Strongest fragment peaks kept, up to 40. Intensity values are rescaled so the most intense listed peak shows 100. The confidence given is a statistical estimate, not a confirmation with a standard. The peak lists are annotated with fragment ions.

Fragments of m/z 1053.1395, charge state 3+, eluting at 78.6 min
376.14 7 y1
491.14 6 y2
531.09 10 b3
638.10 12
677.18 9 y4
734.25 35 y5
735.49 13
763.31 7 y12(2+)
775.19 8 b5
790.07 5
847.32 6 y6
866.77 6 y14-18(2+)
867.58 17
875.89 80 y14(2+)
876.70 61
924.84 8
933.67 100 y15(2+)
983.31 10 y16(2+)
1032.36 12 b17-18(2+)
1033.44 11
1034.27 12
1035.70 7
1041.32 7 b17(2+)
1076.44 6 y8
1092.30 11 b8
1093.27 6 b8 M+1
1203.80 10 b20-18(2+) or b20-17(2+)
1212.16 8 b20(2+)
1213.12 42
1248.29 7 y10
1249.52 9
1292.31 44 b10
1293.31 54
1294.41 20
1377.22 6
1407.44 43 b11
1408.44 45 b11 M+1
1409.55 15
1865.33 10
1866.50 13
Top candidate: [TMT6plex]-GEDPFTSETVDPEM[Oxidation]EGDDNLGGEDK[TMT6plex]
Assignment confidence: 0.99
Formula: C125[13C]8H203N29[15N]2O55S
Calculated monoisotopic mass: 3156.3971 Da
Matched intensity: 61%
Backbone bonds with an ion: 14 of 24
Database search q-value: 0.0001
Protein match: A-kinase anchor protein 8 (AKAP8, O43823)
Residues: 542-566
Protein's organism: Homo sapiens
Neutral mass: 3156.397 Da
Order not fixed by the main ion series: G1-D3, P4-F5, T6-E8, P12-E13, M14-E15, G16-D17, D18-N19, G22-E23

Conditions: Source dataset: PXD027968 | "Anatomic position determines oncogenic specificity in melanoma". Taxonomy: Homo sapiens. The study asks why CRKL amplification drives acral melanoma and identifies CRKL interaction partners by immunoprecipitation mass spectrometry. A melanoma cell line overexpressing V5-tagged CRKL was compared with one overexpressing untagged CRKL, with anti-V5 pull-downs in replicates combined into one TMT11-plex set. Conditions of this sample: strain: WM3918; material: melanoma cells; genotype: CRKL overexpression; extract: anti-V5 immunoprecipitation; multiplexed groups: V5-tagged CRKL bait (6 replicates) and untagged CRKL control (5 replicates). The protease used was trypsin. MS/MS on Orbitrap Fusion Lumos, fragmentation by CID. Fragments were measured at unit resolution, so match them within 0.5 m/z.